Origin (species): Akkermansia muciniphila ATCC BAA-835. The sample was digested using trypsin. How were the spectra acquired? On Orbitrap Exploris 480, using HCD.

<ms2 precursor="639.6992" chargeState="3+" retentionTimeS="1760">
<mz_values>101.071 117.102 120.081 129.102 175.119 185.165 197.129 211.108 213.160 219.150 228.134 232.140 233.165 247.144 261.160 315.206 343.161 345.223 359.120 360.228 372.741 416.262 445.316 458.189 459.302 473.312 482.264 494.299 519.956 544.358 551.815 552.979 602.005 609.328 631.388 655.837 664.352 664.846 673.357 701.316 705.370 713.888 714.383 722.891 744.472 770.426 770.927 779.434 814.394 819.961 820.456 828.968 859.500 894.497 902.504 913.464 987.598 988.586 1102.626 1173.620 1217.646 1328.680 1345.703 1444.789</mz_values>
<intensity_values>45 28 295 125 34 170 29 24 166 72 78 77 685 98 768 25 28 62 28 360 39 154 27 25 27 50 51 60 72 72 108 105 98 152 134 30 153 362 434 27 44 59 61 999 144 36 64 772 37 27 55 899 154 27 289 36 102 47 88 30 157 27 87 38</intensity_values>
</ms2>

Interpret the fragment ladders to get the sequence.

Precursor m/z = 639.6992, charge = 3+, neutral mass = 1916.076 Da.

Take water plus a proton (19.018) as the start and read the y series from the C-terminus:
y1 175.119: +156.101 = R
y2 232.140: +57.021 = G
y3 345.223: +113.083 = L/I
y4 416.262: +71.039 = A
y5 544.358: +128.096 = K
y6 631.388: +87.030 = S
y7 744.472: +113.084 = L/I
y8 859.500: +115.028 = D
y9 987.598: +128.098 = K
y10 1102.626: +115.028 = D
y11 1217.646: +115.020 = D
y12 1345.703: +128.057 = Q
y13 1444.789: +99.086 = V
From the last y ion to the intact peptide (MH+): 472.29 = an open gap

From a start of one proton (1.007), the b ions read from the N-terminal end:
b2 261.160: +260.153 = perhaps F + L/I (order unknown)
b3 360.228: +99.068 = V
b4 473.312: +113.084 = L/I
b 1173.620: +700.308 = an open gap

The steps fix [gap 260.153]VLVQDDKDLSKALGR, where a mass stands for residues that they leave open. Mass does not tell L from I, so L stands for either.

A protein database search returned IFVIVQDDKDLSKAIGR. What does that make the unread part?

260.153 = IF (calculated 260.152)
Calculated mass 1916.073 Da; observed 1916.076 Da.

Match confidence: 0.99
Marked peaks:
101.071 → immonium Q
120.081 → immonium F
175.119 → y1
185.165 → VI-CO internal
213.160 → VI internal
219.150 → FV-CO internal
228.134 → VQ internal
232.140 → y2
233.165 → a2
247.144 → FV internal
261.160 → b2
343.161 → VQD internal
345.223 → y3
359.120 → QDD internal
360.228 → b3
372.741 → y7²⁺
416.262 → y4
445.316 → a4
458.189 → VQDD internal
473.312 → b4
494.299 → y9²⁺
519.956 → y14³⁺
544.358 → y5
551.815 → y10²⁺
552.979 → y15³⁺
602.005 → y16³⁺
609.328 → y11²⁺
631.388 → y6
664.352 → y12-H2O²⁺
664.846 → y12-NH3²⁺
673.357 → y12²⁺
713.888 → y13-H2O²⁺
714.383 → y13-NH3²⁺
722.891 → y13²⁺
744.472 → y7
770.426 → y14-H2O²⁺
770.927 → y14-NH3²⁺
779.434 → y14²⁺
819.961 → y15-H2O²⁺
820.456 → y15-NH3²⁺
828.968 → y15²⁺
859.500 → y8
902.504 → y16²⁺
913.464 → b8-NH3
987.598 → y9
1102.626 → y10
1173.620 → b10
1217.646 → y11
1328.680 → y12-NH3
1345.703 → y12
1444.789 → y13